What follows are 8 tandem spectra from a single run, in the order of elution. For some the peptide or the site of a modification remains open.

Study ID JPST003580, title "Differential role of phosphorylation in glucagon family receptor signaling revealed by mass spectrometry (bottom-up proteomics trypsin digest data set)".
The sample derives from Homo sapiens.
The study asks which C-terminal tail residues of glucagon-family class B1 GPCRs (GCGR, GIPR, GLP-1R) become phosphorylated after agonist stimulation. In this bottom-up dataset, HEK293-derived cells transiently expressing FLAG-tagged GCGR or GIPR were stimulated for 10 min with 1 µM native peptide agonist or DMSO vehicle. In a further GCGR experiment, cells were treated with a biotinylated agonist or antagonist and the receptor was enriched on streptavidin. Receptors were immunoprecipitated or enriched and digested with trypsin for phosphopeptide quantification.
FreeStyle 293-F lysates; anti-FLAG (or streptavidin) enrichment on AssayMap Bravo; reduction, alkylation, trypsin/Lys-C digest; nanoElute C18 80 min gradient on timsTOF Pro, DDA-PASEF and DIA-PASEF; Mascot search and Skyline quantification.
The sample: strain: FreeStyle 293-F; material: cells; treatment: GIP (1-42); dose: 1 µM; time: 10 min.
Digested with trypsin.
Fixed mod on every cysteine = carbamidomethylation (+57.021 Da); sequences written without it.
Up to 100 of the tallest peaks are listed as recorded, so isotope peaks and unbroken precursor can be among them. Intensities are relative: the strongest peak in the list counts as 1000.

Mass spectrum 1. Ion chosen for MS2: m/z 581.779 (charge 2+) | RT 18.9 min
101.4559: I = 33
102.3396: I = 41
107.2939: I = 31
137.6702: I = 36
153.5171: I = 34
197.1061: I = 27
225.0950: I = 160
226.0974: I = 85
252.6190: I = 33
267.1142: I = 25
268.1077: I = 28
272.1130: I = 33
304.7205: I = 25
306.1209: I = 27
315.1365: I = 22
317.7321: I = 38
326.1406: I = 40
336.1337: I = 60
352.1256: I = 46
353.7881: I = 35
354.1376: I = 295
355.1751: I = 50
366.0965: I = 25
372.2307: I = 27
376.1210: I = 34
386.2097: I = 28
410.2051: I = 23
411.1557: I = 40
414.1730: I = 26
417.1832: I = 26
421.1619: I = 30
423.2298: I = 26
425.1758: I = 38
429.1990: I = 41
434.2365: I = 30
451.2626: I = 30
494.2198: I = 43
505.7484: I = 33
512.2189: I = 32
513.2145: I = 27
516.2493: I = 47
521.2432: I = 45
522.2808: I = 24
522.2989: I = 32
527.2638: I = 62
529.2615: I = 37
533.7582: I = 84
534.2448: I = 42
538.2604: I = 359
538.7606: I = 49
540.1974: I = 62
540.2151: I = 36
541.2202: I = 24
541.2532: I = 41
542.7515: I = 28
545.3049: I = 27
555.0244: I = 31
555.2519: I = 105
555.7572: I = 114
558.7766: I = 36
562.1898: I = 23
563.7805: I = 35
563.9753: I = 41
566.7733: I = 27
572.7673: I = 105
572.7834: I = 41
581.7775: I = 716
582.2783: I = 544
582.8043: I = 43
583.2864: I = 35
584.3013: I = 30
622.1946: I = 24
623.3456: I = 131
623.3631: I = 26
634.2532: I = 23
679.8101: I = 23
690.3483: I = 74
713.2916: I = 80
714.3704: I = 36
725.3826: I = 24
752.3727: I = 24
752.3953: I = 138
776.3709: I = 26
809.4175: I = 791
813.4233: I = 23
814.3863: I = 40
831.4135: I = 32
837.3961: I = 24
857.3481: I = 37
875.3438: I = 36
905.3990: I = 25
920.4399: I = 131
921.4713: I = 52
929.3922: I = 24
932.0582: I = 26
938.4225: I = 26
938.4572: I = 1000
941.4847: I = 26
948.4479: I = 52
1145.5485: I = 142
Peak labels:
197.1061 → a2
225.0950 → b2
326.1406 → a3
336.1337 → b3-H2O
354.1376 → b3
411.1557 → b4
434.2365 → y3-NH3
451.2626 → y3
522.2989 → y4
529.2615 → y9-H2O 2+
538.2604 → y9 2+
538.7606 → y9 2+ isotope
540.1974 → b5
572.7673 → precursor-H2O 2+
623.3456 → y5
752.3953 → y6
809.4175 → y7
857.3481 → b8-H2O
875.3438 → b8
920.4399 → y8-H2O
938.4572 → y8
Ranked matches: {"SHEGETAYIR": "firm, 99%"}
Bond coverage: 8 of 9
Source protein: Serine/arginine-rich splicing factor 1 (SRSF1, Q07955)
Protein positions: 182-191

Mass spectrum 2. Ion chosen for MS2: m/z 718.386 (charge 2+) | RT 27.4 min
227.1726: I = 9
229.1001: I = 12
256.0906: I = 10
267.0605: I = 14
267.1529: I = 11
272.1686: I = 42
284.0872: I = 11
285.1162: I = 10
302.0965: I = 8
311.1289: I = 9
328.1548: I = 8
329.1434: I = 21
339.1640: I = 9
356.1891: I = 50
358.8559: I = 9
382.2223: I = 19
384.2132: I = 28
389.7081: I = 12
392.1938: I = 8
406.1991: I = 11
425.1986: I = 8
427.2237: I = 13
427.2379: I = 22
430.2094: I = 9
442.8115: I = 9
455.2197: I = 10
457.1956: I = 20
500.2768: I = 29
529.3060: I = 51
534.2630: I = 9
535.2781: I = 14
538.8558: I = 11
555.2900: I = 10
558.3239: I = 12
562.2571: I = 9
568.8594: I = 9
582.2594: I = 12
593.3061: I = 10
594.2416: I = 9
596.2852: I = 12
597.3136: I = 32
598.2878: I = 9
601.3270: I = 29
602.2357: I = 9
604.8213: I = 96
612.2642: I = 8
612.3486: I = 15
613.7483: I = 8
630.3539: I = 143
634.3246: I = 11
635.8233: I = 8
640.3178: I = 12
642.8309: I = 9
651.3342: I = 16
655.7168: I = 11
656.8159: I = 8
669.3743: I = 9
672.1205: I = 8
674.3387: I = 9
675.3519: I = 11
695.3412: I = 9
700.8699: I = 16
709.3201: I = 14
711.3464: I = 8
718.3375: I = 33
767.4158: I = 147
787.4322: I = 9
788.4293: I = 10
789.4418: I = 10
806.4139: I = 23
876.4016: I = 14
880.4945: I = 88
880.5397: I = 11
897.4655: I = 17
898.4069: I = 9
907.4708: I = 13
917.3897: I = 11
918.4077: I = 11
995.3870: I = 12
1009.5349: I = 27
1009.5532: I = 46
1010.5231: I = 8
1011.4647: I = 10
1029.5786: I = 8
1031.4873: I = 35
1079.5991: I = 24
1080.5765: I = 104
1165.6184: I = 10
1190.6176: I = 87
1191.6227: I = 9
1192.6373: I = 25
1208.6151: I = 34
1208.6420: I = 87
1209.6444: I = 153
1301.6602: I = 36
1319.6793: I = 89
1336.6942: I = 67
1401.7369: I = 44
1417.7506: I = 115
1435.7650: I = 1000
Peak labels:
272.1686 → y2
329.1434 → internal QAE
339.1640 → b3-NH3
356.1891 → b3
384.2132 → y7 2+
427.2237 → b4
529.3060 → y5
604.8213 → y11 2+
612.3486 → y6-H2O
630.3539 → y6
651.3342 → b6-H2O
767.4158 → y7
806.4139 → b7
880.4945 → y8
907.4708 → b8
1009.5349 → y9
1080.5765 → y10
1190.6176 → y11-H2O
1191.6227 → y11-H2O isotope
1208.6420 → y11
1319.6793 → y12-NH3
1336.6942 → y12
1435.7650 → precursor
Ranked matches: {"VQQAELHTGSLPR": "firm, 99%"}
Bond coverage: 9 of 12
Source protein: Acetyl-CoA carboxylase 1 (ACACA, Q13085)
Protein positions: 826-838

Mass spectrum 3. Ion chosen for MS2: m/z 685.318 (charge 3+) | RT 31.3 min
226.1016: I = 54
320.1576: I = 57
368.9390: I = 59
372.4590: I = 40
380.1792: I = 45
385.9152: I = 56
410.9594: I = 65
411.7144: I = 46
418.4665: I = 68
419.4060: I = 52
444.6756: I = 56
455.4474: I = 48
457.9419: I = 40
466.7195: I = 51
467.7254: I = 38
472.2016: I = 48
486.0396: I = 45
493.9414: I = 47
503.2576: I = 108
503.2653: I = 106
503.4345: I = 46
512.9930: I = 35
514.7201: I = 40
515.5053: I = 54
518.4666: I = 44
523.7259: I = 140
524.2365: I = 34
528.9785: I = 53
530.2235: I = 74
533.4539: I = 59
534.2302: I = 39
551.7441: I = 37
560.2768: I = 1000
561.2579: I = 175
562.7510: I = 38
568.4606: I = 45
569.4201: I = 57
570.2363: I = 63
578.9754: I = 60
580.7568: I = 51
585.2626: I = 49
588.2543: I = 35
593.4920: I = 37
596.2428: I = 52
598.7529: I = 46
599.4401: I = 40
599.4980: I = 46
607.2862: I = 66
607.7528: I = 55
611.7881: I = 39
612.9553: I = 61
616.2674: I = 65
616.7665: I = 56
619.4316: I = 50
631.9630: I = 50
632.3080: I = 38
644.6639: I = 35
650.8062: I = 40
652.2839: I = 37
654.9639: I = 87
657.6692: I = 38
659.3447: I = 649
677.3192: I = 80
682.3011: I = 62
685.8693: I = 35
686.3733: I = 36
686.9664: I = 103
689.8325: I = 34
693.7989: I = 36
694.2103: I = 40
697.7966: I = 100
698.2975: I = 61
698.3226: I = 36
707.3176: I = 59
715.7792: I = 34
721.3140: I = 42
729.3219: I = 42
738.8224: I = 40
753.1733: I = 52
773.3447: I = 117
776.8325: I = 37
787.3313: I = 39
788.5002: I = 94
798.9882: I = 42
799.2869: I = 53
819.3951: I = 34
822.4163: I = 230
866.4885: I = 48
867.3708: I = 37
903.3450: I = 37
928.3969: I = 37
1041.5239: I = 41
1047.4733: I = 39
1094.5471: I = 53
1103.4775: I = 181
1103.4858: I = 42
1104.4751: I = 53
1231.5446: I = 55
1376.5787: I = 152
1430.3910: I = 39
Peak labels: none
Ranked matches: unknown

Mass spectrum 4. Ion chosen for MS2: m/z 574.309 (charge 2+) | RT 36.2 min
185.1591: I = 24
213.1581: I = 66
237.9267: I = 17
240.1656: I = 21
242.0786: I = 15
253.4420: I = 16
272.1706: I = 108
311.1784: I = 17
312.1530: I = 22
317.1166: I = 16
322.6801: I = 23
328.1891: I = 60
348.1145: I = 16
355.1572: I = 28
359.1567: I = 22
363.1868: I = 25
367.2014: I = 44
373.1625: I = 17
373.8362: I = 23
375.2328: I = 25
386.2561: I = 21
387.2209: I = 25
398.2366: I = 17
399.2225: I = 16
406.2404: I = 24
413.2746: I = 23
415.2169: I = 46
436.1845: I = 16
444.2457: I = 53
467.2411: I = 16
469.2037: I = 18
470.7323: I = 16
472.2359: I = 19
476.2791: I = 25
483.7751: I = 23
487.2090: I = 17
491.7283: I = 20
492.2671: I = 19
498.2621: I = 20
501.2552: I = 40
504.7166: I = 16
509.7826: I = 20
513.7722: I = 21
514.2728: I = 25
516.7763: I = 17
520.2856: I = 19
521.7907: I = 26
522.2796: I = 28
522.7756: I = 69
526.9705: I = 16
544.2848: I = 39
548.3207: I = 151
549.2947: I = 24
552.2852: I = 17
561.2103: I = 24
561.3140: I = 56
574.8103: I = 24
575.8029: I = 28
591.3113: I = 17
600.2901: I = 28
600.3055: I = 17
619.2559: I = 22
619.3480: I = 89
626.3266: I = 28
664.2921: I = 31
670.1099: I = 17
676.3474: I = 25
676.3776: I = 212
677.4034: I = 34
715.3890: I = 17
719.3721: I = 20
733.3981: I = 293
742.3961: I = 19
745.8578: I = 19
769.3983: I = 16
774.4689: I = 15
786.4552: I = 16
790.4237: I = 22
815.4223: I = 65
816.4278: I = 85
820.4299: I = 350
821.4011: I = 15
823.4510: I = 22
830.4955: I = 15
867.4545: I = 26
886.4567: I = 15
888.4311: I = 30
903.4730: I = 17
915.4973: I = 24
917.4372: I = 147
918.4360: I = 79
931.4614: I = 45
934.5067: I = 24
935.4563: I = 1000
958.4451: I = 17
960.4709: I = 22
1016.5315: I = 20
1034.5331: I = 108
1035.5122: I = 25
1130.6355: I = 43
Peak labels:
213.1581 → b2
328.1891 → b3
501.2552 → b9 2+
715.3890 → b6
820.4299 → y7
917.4372 → y8-H2O
918.4360 → y8-H2O isotope
935.4563 → y8
1016.5315 → y9-H2O
1034.5331 → y9
Ranked matches: {"LVDCKVSAQK": "good, 95%"}
Bond coverage: 5 of 9
Source protein: Sepiapterin reductase (SPR, P35270)
Protein positions: 231-240

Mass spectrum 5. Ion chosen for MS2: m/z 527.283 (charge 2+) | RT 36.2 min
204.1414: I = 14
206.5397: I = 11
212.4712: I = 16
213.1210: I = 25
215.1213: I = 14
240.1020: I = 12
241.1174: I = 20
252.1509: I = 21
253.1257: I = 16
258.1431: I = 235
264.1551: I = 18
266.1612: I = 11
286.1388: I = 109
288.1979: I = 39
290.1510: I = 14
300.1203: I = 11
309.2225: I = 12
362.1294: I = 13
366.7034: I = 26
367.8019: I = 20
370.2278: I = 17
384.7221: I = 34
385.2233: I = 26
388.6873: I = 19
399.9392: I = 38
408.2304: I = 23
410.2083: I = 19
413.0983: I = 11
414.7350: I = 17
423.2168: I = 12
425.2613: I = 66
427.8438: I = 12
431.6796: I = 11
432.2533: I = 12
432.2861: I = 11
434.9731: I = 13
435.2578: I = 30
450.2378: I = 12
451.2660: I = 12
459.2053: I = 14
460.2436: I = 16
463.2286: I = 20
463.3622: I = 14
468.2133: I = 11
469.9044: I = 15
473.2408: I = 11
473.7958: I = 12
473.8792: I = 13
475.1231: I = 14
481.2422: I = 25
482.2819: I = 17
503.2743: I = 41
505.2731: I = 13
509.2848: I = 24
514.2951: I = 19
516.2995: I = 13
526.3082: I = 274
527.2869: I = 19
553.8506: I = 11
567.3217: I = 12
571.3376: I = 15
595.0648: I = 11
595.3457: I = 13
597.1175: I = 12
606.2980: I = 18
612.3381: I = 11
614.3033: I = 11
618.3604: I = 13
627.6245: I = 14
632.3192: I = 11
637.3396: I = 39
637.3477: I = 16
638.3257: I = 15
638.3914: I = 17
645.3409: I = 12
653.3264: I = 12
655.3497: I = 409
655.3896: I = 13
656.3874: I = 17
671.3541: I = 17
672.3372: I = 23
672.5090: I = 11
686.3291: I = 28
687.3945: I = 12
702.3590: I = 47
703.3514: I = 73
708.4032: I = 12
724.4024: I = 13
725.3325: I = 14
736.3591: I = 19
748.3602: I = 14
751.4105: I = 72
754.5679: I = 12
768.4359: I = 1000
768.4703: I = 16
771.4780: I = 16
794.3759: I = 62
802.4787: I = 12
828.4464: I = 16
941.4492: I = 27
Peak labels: none
Ranked matches: not identified

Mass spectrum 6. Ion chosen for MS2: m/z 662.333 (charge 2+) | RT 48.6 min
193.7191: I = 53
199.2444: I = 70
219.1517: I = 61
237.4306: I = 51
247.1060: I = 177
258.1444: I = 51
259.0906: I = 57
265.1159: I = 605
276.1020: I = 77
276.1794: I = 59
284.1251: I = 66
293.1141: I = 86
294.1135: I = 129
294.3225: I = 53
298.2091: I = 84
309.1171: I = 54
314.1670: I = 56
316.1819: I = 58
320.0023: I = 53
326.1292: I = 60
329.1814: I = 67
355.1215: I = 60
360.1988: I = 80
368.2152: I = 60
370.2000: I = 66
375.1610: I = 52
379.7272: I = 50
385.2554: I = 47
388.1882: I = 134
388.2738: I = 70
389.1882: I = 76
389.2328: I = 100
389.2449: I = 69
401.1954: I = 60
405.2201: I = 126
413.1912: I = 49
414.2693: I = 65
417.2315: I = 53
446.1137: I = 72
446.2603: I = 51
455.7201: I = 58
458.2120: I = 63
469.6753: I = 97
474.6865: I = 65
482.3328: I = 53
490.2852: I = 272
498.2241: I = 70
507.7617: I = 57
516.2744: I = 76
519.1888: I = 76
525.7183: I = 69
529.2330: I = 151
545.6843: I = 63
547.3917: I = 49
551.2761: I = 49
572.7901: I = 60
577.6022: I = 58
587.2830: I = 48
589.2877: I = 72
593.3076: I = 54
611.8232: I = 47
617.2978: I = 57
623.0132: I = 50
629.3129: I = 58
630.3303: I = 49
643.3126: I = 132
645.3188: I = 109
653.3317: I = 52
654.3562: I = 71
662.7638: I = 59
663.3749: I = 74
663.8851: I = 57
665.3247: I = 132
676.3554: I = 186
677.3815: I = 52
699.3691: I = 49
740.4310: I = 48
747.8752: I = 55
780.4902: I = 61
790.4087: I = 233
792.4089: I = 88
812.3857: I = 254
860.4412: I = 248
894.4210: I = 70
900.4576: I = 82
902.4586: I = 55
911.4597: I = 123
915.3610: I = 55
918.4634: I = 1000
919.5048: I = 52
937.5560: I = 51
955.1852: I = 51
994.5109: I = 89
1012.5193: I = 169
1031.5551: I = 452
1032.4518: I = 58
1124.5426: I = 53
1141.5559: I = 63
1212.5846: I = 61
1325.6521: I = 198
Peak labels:
258.1444 → y2-H2O
265.1159 → a2
293.1141 → b2
388.1882 → b3-H2O
389.1882 → b3-H2O isotope
389.2449 → y3
490.2852 → y4
507.7617 → y9-NH3 2+
516.2744 → y9 2+
589.2877 → y10-NH3 2+
653.3317 → precursor-H2O 2+
676.3554 → y5
790.4087 → y6
900.4576 → y8-H2O
918.4634 → y8
1031.5551 → y9
Ranked matches: {"EYLGANWTLEK": "firm, 99%"}
Bond coverage: 6 of 10
Source protein: Nuclear pore complex protein Nup107 (NUP107, P57740)
Protein positions: 481-491

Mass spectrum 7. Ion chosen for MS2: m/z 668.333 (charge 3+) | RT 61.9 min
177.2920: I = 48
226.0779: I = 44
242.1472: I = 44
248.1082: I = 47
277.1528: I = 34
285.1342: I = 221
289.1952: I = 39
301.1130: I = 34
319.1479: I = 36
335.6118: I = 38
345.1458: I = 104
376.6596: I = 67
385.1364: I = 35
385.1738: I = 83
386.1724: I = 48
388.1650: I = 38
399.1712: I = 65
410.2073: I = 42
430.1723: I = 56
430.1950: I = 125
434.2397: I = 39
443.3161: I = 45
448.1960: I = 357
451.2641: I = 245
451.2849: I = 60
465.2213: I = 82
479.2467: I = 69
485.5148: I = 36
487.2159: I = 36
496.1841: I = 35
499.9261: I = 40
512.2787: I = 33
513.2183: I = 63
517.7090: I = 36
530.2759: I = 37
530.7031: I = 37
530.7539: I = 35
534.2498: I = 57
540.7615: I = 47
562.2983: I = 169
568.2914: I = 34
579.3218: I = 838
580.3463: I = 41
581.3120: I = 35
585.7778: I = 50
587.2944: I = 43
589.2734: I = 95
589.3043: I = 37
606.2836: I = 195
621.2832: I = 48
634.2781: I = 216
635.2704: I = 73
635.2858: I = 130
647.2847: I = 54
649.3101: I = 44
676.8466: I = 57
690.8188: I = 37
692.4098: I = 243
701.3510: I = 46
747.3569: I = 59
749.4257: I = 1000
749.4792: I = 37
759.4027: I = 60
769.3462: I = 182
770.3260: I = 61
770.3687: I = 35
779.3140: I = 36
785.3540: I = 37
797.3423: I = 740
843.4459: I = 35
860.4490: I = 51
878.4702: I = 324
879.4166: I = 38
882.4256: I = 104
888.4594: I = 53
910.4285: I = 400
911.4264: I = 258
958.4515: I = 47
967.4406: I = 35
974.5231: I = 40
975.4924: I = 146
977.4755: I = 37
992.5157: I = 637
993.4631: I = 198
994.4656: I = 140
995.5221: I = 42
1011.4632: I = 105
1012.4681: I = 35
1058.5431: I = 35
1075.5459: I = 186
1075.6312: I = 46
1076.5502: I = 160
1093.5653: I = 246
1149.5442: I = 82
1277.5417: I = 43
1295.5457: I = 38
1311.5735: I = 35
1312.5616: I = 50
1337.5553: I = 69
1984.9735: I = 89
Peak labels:
242.1472 → internal IQ
277.1528 → internal YL
285.1342 → b2
301.1130 → internal NEG
399.1712 → b5 2+
430.1950 → b3-H2O
434.2397 → y3-NH3
448.1960 → b3
451.2641 → y3
562.2983 → y4-NH3
579.3218 → y4
606.2836 → a4
634.2781 → b4
635.2858 → b4 isotope
647.2847 → b10-H2O 2+
676.8466 → y11-NH3 2+
692.4098 → y5
749.4257 → y6
769.3462 → a5
779.3140 → b5-H2O
797.3423 → b5
860.4490 → y7-H2O
878.4702 → y7
882.4256 → a6
910.4285 → b6
911.4264 → b6 isotope
975.4924 → y8-NH3
992.5157 → y8
993.4631 → b7-H2O
994.4656 → b7-H2O isotope
1011.4632 → b7
1012.4681 → b7 isotope
1075.5459 → y9-H2O
1076.5502 → y9-H2O isotope
1093.5653 → y9
1311.5735 → b10
Ranked matches: {"HFYWYLTNEGIQYLR": "firm, 99%"}
Bond coverage: 11 of 14
Source protein: Small ribosomal subunit protein eS10 (RPS10, P46783)
Protein positions: 66-80

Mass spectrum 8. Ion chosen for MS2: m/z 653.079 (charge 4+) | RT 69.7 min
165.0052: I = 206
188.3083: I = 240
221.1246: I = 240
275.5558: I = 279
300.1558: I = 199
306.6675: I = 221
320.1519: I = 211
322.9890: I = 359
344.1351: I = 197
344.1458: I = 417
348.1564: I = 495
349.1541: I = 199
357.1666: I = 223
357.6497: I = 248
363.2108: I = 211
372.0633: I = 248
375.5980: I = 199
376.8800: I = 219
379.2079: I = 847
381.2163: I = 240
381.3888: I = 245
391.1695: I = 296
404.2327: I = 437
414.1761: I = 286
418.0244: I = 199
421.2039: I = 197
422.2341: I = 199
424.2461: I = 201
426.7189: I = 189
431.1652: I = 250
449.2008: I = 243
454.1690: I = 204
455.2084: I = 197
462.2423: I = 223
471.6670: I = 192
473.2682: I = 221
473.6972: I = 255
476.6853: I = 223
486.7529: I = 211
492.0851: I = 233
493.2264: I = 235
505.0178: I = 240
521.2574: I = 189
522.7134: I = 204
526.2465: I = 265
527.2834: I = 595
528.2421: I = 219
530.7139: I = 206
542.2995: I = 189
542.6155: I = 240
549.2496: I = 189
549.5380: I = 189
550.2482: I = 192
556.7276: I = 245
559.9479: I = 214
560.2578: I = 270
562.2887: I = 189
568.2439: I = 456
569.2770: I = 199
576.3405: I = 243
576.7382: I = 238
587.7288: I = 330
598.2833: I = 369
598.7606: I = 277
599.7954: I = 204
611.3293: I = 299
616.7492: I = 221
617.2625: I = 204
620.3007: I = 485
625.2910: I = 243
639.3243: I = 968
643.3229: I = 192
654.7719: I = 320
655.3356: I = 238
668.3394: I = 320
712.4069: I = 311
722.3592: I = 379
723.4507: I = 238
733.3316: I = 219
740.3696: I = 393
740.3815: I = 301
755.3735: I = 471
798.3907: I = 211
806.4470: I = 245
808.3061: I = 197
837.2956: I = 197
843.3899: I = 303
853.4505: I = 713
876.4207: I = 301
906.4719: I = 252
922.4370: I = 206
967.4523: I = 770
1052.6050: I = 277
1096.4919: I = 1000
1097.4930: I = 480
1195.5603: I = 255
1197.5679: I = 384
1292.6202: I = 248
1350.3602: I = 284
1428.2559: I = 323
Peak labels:
344.1458 → internal VED
348.1564 → internal FAE
379.2079 → b3
426.7189 → y6 2+
449.2008 → internal TFAE
598.2833 → y9 2+
611.3293 → a5
639.3243 → b5
722.3592 → b6-H2O
740.3696 → b6
853.4505 → b7
967.4523 → y7
1096.4919 → y8
1097.4930 → y8 isotope
1195.5603 → y9
Ranked matches: {"IHQPYTLTFAELVEDYEHYIK": "good, 90%"}
Bond coverage: 8 of 20
Source protein: Probable ATP-dependent RNA helicase DDX20 (DDX20, Q9UHI6)
Protein positions: 583-603